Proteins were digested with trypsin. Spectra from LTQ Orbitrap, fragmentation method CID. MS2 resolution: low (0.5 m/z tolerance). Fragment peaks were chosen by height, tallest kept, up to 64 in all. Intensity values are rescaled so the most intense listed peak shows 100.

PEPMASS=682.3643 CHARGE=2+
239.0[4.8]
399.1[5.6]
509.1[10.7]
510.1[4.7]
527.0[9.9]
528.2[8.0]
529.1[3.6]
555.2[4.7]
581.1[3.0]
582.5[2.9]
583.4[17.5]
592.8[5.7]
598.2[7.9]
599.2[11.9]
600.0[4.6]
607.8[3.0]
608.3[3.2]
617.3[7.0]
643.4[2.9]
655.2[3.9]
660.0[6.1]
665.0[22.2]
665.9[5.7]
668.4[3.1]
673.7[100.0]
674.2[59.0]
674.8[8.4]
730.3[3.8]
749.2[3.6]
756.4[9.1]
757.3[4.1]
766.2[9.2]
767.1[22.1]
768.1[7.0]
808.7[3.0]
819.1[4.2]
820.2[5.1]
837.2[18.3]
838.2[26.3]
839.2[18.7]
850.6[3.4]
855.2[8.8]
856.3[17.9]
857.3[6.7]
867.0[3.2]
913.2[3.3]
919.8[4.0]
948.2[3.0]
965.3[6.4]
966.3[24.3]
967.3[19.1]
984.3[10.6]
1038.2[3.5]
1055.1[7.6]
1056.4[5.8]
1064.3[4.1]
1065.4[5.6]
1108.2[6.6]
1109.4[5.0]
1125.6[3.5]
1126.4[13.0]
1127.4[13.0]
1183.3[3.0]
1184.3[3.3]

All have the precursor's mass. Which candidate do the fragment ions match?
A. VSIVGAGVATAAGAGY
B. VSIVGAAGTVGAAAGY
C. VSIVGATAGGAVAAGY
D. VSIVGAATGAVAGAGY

Answer: B, VSIVGAAGTVGAAAGY.

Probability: 0.99
Peak identities:
* 239.0 = y2 +GY
* 608.3 = y7
* 766.2 = y9 +GT
* 837.2 = y10 +A
* 1064.3 = y13 +VGA
* 399.1 = b4
* 527.0 = b6 +GA
* 598.2 = b7 +A
* 655.2 = b8 +G
* 756.4 = b9 +T
* 855.2 = b10 +V
* 1125.6 = b14
* 509.1 = y6 or b6-H2O
* 674.2 = precursor-NH3²⁺
* 757.3 = b9+i